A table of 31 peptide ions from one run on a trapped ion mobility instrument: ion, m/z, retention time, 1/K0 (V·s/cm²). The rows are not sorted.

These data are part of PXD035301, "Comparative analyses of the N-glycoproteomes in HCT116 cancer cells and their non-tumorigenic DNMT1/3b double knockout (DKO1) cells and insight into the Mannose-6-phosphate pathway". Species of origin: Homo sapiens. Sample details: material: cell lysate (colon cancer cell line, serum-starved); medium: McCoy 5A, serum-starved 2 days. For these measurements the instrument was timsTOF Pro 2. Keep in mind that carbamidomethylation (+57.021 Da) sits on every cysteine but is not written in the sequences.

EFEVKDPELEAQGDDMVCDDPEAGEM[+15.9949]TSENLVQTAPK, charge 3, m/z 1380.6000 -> 1/K0 1.185, RT 68.3 min
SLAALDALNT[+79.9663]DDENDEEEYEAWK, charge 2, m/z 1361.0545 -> 1/K0 1.314, RT 80.7 min
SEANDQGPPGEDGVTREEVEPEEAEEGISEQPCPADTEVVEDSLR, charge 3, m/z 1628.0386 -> 1/K0 1.267, RT 68.2 min
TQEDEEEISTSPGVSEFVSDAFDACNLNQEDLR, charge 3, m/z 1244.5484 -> 1/K0 1.128, RT 89.2 min
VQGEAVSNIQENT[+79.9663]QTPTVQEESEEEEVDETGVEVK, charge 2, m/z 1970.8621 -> 1/K0 1.515, RT 61.6 min
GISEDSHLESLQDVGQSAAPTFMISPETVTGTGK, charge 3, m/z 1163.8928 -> 1/K0 1.118, RT 79.5 min
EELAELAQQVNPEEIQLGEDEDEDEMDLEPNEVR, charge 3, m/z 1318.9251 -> 1/K0 1.149, RT 88.6 min
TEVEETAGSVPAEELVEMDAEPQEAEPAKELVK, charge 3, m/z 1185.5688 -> 1/K0 1.174, RT 73.4 min
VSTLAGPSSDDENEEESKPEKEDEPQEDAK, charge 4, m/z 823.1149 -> 1/K0 0.956, RT 25.7 min
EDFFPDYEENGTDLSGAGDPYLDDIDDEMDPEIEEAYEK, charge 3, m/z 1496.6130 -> 1/K0 1.214, RT 96.1 min
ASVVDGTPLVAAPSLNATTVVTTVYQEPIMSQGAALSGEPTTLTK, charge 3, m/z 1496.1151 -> 1/K0 1.270, RT 96.2 min
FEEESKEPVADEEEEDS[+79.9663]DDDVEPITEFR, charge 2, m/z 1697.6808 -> 1/K0 1.410, RT 63.9 min
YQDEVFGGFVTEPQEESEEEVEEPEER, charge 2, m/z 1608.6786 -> 1/K0 1.407, RT 71.4 min
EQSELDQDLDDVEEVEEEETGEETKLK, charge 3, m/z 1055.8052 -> 1/K0 1.149, RT 77.4 min
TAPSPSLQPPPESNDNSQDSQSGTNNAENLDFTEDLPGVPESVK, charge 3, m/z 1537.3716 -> 1/K0 1.227, RT 78.6 min
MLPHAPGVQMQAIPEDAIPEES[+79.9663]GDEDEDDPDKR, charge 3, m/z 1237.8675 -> 1/K0 1.089, RT 66.1 min
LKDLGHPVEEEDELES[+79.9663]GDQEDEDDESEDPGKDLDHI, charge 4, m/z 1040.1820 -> 1/K0 1.005, RT 57.8 min
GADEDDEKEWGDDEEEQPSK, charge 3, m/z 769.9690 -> 1/K0 0.841, RT 24.9 min
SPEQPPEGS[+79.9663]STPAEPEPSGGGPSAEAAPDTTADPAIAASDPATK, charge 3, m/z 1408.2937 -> 1/K0 1.148, RT 57.3 min
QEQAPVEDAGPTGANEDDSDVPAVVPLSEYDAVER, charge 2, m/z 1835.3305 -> 1/K0 1.461, RT 75.6 min
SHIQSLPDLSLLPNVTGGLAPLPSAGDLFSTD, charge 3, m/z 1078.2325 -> 1/K0 1.068, RT 99.9 min
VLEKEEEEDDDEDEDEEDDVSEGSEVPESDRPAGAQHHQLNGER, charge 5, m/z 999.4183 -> 1/K0 1.023, RT 34.9 min
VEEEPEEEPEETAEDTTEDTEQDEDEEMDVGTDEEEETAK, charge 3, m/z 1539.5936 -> 1/K0 1.188, RT 57.8 min
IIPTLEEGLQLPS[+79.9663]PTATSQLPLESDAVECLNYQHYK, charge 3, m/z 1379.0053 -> 1/K0 1.179, RT 95.4 min
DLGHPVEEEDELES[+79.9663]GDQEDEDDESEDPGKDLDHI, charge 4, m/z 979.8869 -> 1/K0 0.953, RT 63.4 min
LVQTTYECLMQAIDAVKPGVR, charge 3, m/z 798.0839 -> 1/K0 1.007, RT 84.8 min
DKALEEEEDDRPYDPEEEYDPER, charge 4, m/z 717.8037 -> 1/K0 0.847, RT 43.0 min
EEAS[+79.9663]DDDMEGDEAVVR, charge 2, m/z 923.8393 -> 1/K0 1.035, RT 39.3 min
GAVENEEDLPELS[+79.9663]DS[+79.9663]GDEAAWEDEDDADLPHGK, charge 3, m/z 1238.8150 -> 1/K0 1.089, RT 75.6 min
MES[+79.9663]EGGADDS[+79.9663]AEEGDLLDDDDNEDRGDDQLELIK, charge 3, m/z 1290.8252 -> 1/K0 1.084, RT 79.6 min
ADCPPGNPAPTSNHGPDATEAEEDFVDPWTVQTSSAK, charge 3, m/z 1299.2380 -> 1/K0 1.122, RT 67.3 min